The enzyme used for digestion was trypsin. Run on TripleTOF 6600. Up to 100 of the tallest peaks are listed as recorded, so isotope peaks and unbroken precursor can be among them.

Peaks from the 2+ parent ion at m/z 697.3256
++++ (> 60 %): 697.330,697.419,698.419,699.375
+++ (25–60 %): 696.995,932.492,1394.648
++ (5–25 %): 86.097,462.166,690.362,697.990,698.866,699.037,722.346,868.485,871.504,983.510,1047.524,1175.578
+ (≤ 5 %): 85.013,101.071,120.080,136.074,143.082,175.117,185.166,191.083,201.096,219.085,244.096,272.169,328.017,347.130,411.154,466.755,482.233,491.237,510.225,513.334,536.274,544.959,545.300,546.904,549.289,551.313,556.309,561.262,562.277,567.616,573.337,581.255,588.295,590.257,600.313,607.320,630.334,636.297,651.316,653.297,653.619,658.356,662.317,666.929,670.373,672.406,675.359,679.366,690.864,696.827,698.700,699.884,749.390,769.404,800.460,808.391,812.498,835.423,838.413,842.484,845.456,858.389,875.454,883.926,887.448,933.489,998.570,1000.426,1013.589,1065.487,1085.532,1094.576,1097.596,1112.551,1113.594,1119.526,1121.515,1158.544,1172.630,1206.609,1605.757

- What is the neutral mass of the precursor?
  1392.637 Da; that is (m/z − 1.00728) times 2.

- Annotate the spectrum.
  175.117 [y1]; 651.316 [y5]; 722.346 [y6]; 835.423 [y7]; 932.492 [y8]; 466.755 [y8++]; 1047.524 [y9]; 1175.578 [y10]; 588.295 [y10++]; 462.166 [b4]; 658.356 [y6-CH4SO]; 1158.544 [y10-NH3]; 191.083 [a2]; 697.330 [p++]; 86.097 [imm. L/I]; 101.071 [imm. Q]; 933.489 [y8 M+1]

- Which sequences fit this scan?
  1) SMQDPLADM(ox)LTR (99%)

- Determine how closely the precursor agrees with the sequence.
  The calculated m/z is 697.3261, so the error is -0.8 ppm.

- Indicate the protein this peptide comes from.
  Small ribosomal subunit protein uS8 (rpsH, Q3K602), residues 2 to 13.